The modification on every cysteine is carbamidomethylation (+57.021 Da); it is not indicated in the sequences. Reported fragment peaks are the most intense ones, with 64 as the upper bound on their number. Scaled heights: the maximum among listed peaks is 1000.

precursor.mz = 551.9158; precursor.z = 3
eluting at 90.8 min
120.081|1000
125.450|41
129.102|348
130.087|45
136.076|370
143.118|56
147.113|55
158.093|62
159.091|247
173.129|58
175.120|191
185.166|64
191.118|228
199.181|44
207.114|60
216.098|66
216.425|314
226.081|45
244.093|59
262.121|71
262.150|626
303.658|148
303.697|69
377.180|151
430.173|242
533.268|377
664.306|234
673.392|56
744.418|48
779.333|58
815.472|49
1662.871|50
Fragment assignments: {"175.12": "y1 +R", "262.15": "y2 +S", "377.18": "y3 +D", "533.27": "y5 +GV", "664.31": "y6 +M", "779.33": "y7 +D", "244.09": "b2 +NE", "430.17": "b3 +W", "158.09": "y1-NH3", "226.08": "b2-H2O", "216.10": "a2", "262.12": "internal FN", "120.08": "F immonium", "159.09": "W immonium"}
Leading candidate: NEWLFNADMGVDSR (secure, 99%)
Molecular formula: C71H104N20O24S
Theoretical neutral mass: 1652.7253 Da
Protein: Trk system potassium uptake protein TrkA (IGS65_000925, A0AAX1K3D4)
Location: 105-118
Organism: Streptococcus mutans
Measured neutral mass: 1652.726 Da
Order taken from the database: N1-E2, L4-A7, G10-V11

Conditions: This sample is of Streptococcus mutans serotype C origin. Protease used: trypsin. The mass spectrometer used for acquisition was Q Exactive HF.